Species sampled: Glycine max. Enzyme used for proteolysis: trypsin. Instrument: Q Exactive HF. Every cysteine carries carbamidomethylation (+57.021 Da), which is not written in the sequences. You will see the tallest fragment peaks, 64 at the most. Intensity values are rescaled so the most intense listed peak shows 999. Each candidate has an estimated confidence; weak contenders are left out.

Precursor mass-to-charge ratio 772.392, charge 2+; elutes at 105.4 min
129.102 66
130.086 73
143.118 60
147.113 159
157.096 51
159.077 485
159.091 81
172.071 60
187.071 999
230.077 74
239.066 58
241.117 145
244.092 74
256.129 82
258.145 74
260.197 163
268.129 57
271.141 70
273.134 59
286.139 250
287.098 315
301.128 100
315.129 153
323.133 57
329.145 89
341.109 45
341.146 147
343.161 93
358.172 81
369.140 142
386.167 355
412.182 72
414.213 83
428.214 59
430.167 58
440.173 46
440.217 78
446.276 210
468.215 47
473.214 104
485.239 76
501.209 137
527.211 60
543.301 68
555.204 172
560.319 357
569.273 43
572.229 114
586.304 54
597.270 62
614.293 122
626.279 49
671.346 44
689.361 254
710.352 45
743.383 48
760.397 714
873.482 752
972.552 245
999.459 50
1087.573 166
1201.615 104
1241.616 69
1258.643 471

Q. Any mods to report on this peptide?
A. No reportable modification.

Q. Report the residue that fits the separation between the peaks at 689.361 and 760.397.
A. The gap is 71.036, which matches alanine (A), residue mass 71.037.

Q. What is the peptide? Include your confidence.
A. DAVGNDVIAENWLK
Conf.: 99%

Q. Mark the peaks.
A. 187.071 -> b2, 873.482 -> y7, 760.397 -> y6, 159.077 -> a2, 1258.643 -> y11, 560.319 -> y4, 386.167 -> VGND internal, 287.098 -> GND internal, 689.361 -> y5, 286.139 -> b3, 972.552 -> y8, 446.276 -> y3, 555.204 -> b6-NH3, 1087.573 -> y9, 260.197 -> y2, 147.113 -> y1, 315.129 -> AEN internal, 501.209 -> AENW internal, 572.229 -> b6, 1201.615 -> y10, 301.128 -> NW internal, 343.161 -> b4, 329.145 -> NDV internal, 414.213 -> NWL internal, 159.091 -> imm(W), 258.145 -> a3, 244.092 -> EN internal, 230.077 -> ND internal, 130.086 -> y1-NH3, 271.141 -> VGN internal, 1241.616 -> y11-NH3, 129.102 -> y1-H2O, 172.071 -> GN internal, 428.214 -> IAEN internal, 273.134 -> NW-CO internal, 268.129 -> b3-H2O, 157.096 -> VG internal, 440.173 -> b5-NH3, 671.346 -> y5-H2O